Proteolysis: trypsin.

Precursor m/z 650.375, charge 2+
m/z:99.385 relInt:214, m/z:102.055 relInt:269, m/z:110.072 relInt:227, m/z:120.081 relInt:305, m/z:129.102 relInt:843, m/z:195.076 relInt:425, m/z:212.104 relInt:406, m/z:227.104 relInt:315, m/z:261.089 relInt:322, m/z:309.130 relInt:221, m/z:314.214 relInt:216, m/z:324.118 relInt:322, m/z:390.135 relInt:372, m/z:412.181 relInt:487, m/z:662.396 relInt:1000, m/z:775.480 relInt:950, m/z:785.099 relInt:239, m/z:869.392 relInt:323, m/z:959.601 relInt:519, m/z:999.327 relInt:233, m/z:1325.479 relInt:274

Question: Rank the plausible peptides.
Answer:
#1 NPEAILPVYRK, 0.99

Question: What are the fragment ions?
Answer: {"102.055": "immonium E", "129.102": "y1-H2O", "195.076": "b2-NH3", "212.104": "b2", "227.104": "int PE", "324.118": "b3-NH3", "412.181": "b4", "662.396": "y5", "775.480": "y6", "959.601": "y8"}

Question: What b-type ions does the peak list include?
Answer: b2 and b4.

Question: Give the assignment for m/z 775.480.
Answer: m/z 775.480 is assigned as y6, that is, the last 6 residues (LPVYRK), charge 1+.